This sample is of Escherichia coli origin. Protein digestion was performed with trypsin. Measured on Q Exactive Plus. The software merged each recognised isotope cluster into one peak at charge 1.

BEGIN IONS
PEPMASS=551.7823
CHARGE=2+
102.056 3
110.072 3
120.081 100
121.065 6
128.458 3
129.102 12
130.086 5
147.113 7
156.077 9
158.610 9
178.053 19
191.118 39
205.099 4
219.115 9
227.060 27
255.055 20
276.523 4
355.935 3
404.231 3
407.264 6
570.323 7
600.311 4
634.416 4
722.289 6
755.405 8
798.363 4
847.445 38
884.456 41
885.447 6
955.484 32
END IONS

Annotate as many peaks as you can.
120.081	immonium F
884.456	y7
191.118	a2
955.484	y8
129.102	y1-H2O
219.115	b2
755.405	y6
570.323	y4
147.113	y1
407.264	y3
130.086	y1-NH3
102.056	immonium E

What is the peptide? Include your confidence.
#1 FAENAYFIK, 99%

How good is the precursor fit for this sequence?
theoretical_mz=551.7820; error=+0.5 ppm.

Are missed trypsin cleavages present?
The peptide contains none.

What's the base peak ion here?
The peak at m/z 120.081 is assigned to immonium F, which represents the immonium ion of phenylalanine.

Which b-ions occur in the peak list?
b2.